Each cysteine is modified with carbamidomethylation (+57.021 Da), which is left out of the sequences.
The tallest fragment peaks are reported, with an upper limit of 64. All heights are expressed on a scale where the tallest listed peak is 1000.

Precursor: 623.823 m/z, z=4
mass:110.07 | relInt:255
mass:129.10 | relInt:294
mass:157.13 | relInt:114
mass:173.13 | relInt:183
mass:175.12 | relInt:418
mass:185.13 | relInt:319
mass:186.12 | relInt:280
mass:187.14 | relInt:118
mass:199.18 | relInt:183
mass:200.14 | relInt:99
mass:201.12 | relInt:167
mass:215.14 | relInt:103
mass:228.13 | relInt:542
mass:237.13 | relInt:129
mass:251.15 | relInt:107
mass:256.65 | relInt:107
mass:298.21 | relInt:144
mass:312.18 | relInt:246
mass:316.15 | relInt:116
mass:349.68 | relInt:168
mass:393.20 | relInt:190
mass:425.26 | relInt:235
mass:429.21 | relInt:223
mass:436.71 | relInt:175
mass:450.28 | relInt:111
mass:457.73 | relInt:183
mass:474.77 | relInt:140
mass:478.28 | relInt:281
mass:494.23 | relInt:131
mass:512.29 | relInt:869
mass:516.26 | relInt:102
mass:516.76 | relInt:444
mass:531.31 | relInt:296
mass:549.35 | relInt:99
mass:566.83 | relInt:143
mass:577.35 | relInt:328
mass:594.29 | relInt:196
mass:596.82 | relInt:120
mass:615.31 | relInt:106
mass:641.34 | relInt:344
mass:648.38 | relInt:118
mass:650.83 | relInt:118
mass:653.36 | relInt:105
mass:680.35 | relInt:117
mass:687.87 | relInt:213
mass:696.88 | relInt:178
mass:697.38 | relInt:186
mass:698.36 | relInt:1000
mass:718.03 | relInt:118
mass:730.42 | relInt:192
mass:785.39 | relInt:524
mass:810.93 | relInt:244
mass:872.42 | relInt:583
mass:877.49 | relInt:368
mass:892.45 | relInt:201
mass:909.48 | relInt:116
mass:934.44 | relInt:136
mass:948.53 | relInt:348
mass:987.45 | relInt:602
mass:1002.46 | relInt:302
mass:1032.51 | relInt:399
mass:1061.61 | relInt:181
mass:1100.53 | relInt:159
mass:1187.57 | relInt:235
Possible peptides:
#1 LNIHVAEDKATLSLDSSGESLHR (almost certain, 99%)
Neutral mass: 2491.263 Da; Order not fixed by the main ion series: L1-N2, E7-D8, K9-T11
Identified fragments: {"y6": 698.36, "y4": 512.29, "y9": 987.45, "y8": 872.42, "b2": 228.13, "y7": 785.39, "y1": 175.12, "y5": 641.34, "b5": 577.35, "b4": 478.28, "imm H": 110.07, "y2": 312.18, "b15^2": 810.93, "y11": 1187.57, "y3": 425.26, "b13-H2O^2": 687.87, "b8": 892.45, "y11^2": 594.29, "y7^2": 393.20, "b13^2 M+1": 697.38, "internal-LS-CO": 173.13, "b13^2": 696.88, "y8^2": 436.71, "y6^2": 349.68, "internal-LS": 201.12, "y10": 1100.53, "y9^2": 494.23, "internal-HV": 237.13, "b11^2": 596.82, "internal-TL-CO": 187.14, "b6": 648.38, "y20^3": 718.03, "y12^2": 650.83, "y6-H2O": 680.35, "internal-SLD": 316.15, "a4": 450.28, "internal-IH": 251.15, "y4^2": 256.65, "b12^2": 653.36, "internal-TL": 215.14, "a5": 549.35, "a2": 200.14}
Probable co-eluting peptide: IALAFNEAIKR, 2+, precursor 623.37. Ions: b2 185.13, b3 298.21, y6 730.42, y7 877.49, y8 948.53, y9 1061.61

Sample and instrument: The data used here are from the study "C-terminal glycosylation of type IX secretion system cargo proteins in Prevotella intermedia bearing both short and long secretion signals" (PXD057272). The sample originates from Prevotella intermedia ATCC 25611 = DSM 20706. Protease for the digest: trypsin. The instrument in this experiment was Orbitrap Fusion Lumos.